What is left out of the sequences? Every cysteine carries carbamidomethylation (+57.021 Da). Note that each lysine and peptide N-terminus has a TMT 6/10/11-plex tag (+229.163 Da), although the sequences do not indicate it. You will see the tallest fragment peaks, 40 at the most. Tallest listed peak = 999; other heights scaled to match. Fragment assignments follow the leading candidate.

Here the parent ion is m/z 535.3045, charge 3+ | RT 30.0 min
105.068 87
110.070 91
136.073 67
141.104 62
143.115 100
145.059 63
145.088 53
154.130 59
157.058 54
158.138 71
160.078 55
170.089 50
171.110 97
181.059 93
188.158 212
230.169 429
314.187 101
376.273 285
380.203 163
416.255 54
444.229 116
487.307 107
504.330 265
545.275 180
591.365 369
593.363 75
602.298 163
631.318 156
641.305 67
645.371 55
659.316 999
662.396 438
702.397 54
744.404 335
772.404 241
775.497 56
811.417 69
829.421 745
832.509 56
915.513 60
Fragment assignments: 376.273 y1 | 504.330 y2 | 591.365 y3 | 662.396 y4 | 775.497 y5 | 832.509 y6 | 545.275 b3 | 602.298 b4 | 659.316 b5 | 772.404 b6 | 829.421 b7 | 487.307 y2-NH3 | 645.371 y4-NH3 | 641.305 b5-H2O | 811.417 b7-H2O | 631.318 a5 | 744.404 a6 | 230.169 intact tag
Proposed sequence: AEDGGLGLASQK
P(correct): 0.99
Lower-ranked matches: none found
Precursor error: -4.1 ppm
Bond coverage: 9 of 11
Neutral mass: 1602.892 Da
Order taken from the database: A1-D3

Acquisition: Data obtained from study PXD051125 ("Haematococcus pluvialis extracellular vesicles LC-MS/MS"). The study profiles the proteins of extracellular vesicles isolated from the culture medium of the microalga Haematococcus pluvialis at three growth stages (green vegetative motile, green nonmotile, red nonmotile cyst), grown under high light and sodium acetate stress. Two biological replicates per stage were TMT-labelled, pooled, and fractionated by HPLC before LC-MS/MS. Conditions of this sample: organism: Haematococcus pluvialis; material: extracellular vesicles from culture medium; treatment: high light (350 µmol/m2/s) and sodium acetate (45 mM) stress; extract: exosome protein extraction kit, tryptic peptides; method: TMT labelling, HPLC fractionation, LC-MS/MS. Protein digestion was performed with trypsin.